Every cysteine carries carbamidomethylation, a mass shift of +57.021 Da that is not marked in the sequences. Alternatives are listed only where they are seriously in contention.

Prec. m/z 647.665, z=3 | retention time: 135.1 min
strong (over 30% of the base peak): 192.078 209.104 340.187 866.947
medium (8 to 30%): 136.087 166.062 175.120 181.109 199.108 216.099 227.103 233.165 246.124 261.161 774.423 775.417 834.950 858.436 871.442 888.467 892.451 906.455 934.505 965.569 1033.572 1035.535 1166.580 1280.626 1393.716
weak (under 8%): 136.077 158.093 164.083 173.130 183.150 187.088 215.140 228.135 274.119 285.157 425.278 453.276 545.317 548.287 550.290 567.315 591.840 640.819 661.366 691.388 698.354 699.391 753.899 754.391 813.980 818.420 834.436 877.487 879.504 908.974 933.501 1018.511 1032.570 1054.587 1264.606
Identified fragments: y1-17 158.093 | y1 175.120 | a2 181.109 | internal PE-28 199.108 | b2 209.104 | internal TN 216.099 | internal PE 227.103 | internal LN 228.135 | internal PEL 340.187 | internal PELL 453.276 | y4 545.317 | b5 548.287 | internal PELLN 567.315 | y10^2 640.819 | b6 661.366 | internal PELLNM 698.354 | y12^2 753.899 | y6 774.423 | b7 775.417 | y13^2 818.420 | y14-17^2 858.436 | y14^2 866.947 | y7-17 871.442 | y7 888.467 | b8 906.455 | y8-17 1018.511 | y8 1035.535 | y9 1166.580 | y10 1280.626 | y11 1393.716
ID: AHPELLNMFNQTNQKR - 0.99
Theoretical neutral mass: 1939.9687 Da
Backbone bonds with an ion: 11 of 15
Measured neutral mass: 1939.973 Da
Order taken from the database: A1-H2, Q11-T12, N13-K15

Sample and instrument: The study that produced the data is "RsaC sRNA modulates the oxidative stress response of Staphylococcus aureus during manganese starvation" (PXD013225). Source organism: Staphylococcus aureus. Conditions of this sample: material: cytoplasmic proteins; method: label-free nanoLC-MS/MS. The protein sample was treated with trypsin for digestion.